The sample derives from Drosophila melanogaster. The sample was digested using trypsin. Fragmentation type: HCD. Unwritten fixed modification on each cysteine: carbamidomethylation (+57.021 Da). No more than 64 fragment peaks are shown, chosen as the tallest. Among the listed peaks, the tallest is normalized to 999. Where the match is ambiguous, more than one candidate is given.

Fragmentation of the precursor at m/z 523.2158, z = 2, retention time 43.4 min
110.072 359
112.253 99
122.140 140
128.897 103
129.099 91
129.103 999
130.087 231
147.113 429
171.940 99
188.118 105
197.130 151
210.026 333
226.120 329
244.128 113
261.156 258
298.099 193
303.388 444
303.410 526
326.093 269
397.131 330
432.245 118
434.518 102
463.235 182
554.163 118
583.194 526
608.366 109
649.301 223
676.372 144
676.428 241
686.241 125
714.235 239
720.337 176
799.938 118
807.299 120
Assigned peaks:
imm(H)	110.072
y1-H2O	129.103
y1-NH3	130.087
y1	147.113
y2-NH3	244.128
y2	261.156
a2	298.099
b2	326.093
b3	397.131
y4	463.235
b5	583.194
y6	649.301
a6	686.241
b6	714.235
y7	720.337
Best hit: (+27.99)-CHAADMANK
Posterior probability: 90%
Mods: formylation on the N-terminus | Mass error: +5.1 ppm | Bond coverage: 6 of 8 | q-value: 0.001 | From protein: Medium-chain specific acyl-CoA dehydrogenase, mitochondrial (Mcad, Q9VSA3) | Position in protein: 355-363 | Taxon: Drosophila melanogaster | Observed mass: 1044.417 Da